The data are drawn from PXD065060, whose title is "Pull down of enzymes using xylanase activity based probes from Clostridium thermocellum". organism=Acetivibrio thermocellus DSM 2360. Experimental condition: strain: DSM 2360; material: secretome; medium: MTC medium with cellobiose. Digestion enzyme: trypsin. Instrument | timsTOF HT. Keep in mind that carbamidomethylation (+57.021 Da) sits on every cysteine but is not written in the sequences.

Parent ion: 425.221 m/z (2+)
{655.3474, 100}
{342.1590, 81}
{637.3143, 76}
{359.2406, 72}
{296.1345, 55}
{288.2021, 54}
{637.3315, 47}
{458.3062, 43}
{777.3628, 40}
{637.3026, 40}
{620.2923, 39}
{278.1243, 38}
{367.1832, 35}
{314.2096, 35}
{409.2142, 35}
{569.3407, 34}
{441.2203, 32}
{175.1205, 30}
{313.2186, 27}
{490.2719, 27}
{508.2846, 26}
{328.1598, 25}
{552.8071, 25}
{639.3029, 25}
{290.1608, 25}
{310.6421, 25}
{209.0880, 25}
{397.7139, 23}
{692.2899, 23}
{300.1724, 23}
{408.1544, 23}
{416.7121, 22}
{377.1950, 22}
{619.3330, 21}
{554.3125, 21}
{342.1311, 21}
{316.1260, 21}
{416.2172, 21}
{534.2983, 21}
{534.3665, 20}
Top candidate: GHTLVWH
Est. probability: 90%
Modifications: none; Chemical formula: C40H56N12O9; Calculated mass: 848.4293 Da; Share of listed intensity explained: 36%; Backbone bonds with an ion: 4 of 6; Order taken from the database: G1-H2, W6-H7
Fragment assignments:
b3-H2O+	278.12
b3+	296.13
y2+	342.16
b4+	409.21
prec-H2O++	416.22
prec-NH3++	416.71
y3+	441.22
b5-H2O+	490.27
b5+	508.28
y4+	554.31
y5-H2O+	637.33
y5+	655.35